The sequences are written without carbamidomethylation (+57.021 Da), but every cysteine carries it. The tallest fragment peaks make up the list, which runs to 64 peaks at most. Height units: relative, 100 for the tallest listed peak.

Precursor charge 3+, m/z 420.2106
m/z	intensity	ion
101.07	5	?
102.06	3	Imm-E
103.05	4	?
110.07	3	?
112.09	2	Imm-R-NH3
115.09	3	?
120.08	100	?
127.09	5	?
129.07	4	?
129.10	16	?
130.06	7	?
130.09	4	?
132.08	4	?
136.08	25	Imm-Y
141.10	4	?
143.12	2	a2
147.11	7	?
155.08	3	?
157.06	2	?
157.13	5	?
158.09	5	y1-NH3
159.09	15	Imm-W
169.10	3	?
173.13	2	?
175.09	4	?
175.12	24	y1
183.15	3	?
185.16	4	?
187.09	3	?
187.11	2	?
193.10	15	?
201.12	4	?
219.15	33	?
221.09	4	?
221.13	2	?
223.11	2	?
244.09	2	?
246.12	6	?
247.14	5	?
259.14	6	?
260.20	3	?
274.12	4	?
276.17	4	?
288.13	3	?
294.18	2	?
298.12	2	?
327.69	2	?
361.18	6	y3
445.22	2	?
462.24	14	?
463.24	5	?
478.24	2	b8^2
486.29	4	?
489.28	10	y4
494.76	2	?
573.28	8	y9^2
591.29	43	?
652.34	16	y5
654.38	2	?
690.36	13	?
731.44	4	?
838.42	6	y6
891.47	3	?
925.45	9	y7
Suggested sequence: IGYSWYKGER
How sure: firm, 99%
Precursor error: -3.4 ppm; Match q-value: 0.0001; Taxon: Homo sapiens; Observed mass: 1257.610 Da; Stretches of unproven order: G2-Y3

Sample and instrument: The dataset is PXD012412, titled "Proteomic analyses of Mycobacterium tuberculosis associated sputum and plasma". Species in the dataset: Mycobacterium tuberculosis and Homo sapiens. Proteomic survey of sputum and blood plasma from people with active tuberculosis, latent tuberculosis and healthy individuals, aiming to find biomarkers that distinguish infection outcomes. The sample: extract: FASP tryptic digest. The proteins underwent trypsin digestion. MS instrument: Q Exactive | fragmentation: HCD.